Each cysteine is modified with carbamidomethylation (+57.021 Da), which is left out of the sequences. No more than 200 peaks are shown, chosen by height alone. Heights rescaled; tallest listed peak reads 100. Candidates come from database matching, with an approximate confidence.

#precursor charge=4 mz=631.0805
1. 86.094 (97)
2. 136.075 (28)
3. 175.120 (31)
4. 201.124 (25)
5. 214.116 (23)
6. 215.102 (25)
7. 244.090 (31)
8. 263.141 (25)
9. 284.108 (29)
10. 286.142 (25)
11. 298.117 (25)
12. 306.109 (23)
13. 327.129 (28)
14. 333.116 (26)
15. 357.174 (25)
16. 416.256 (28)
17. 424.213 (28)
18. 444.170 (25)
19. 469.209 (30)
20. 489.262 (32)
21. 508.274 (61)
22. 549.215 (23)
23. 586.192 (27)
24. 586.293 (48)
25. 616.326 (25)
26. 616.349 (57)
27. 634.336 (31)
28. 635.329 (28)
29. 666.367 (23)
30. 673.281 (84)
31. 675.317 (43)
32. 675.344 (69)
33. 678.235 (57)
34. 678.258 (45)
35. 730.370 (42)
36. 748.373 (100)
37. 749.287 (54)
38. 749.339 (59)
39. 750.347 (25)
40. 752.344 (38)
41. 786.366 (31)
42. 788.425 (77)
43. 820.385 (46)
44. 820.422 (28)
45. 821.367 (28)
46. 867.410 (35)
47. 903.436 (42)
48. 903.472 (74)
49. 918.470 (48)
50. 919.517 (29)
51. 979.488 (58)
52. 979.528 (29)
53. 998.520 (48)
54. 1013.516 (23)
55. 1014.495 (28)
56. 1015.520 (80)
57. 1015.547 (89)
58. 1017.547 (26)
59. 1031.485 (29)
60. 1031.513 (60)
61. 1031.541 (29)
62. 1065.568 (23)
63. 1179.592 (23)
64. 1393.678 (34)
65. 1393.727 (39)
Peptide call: VDSILLTHIGDDNLPGINSMLQR
Estimated confidence: 90%
Alternative assignments: none
Molecular formula: C108H181N31O36S
Backbone bonds with an ion: 8 of 22
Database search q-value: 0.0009
Source protein: Microtubule-associated protein 1B (MAP1B, P46821)
Location: 304-326
Protein's organism: Homo sapiens
Observed mass: 2520.293 Da
Peak annotations: 86.09 imm(L/I) | 175.12 y1 | 215.10 b2 | 416.26 y3 | 508.27 y9++ | 616.33 y5-H2O | 634.34 y5 | 730.37 y6-H2O | 748.37 y6 | 918.47 y8 | 979.49 b19-NH3++ | 998.52 y9-NH3 | 1015.55 y9 | 1393.68 b13

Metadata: The sample is from Homo sapiens. The sample: material: induced pluripotent stem cells; strain: 32R1-P32. Protein digestion was performed with trypsin. The instrument in this experiment was TripleTOF 5600.